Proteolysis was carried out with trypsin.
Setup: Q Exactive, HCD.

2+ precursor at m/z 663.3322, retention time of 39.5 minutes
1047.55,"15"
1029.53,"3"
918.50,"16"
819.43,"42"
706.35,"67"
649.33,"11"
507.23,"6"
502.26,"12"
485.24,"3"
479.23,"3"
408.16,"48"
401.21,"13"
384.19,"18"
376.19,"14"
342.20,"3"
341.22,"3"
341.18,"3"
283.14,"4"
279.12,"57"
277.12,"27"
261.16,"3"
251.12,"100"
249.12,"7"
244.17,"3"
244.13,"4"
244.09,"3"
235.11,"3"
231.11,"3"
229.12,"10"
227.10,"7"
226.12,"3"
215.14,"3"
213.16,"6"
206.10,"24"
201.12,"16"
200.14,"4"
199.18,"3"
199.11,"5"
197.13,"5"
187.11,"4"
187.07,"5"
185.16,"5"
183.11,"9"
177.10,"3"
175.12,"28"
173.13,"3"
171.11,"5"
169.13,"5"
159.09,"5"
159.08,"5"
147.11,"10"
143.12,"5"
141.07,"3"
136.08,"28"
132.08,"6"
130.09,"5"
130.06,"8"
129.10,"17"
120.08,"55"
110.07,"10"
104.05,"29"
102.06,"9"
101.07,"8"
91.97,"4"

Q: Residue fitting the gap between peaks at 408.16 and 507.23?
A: They sit 99.07 apart, and that matches valine (V) (residue mass 99.07).

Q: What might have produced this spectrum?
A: {"MFEVLGFTPER": "99%"}

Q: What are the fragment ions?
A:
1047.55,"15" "y9"
1029.53,"3" "y9-18"
918.50,"16" "y8"
819.43,"42" "y7"
706.35,"67" "y6"
649.33,"11" "y5"
507.23,"6" "b4"
502.26,"12" "y4"
485.24,"3" "y4-17"
479.23,"3" "a4"
408.16,"48" "b3"
401.21,"13" "y3"
384.19,"18" "y3-17"
376.19,"14" "internal FEV"
342.20,"3" "internal EVL"
341.22,"3" "none"
341.18,"3" "none"
283.14,"4" "none"
279.12,"57" "b2"
277.12,"27" "internal FE"
261.16,"3" "none"
251.12,"100" "a2"
249.12,"7" "internal FT"
244.17,"3" "none"
244.13,"4" "none"
244.09,"3" "none"
235.11,"3" "none"
231.11,"3" "internal FT-18"
229.12,"10" "internal EV"
227.10,"7" "internal PE"
226.12,"3" "none"
215.14,"3" "none"
213.16,"6" "internal VL"
206.10,"24" "none"
201.12,"16" "internal EV-28"
200.14,"4" "none"
199.18,"3" "none"
199.11,"5" "internal TP"
197.13,"5" "none"
187.11,"4" "none"
187.07,"5" "none"
185.16,"5" "internal VL-28"
183.11,"9" "none"
177.10,"3" "none"
175.12,"28" "y1"
173.13,"3" "none"
171.11,"5" "internal LG"
169.13,"5" "none"
159.09,"5" "none"
159.08,"5" "none"
147.11,"10" "none"
143.12,"5" "internal LG-28"
141.07,"3" "none"
136.08,"28" "none"
132.08,"6" "none"
130.09,"5" "none"
130.06,"8" "none"
129.10,"17" "none"
120.08,"55" "immonium F"
110.07,"10" "none"
104.05,"29" "immonium M"
102.06,"9" "immonium E"
101.07,"8" "none"
91.97,"4" "none"

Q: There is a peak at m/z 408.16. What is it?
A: At m/z 408.16 the ion is b3, which denotes the first 3 residues (MFE), charge 1+.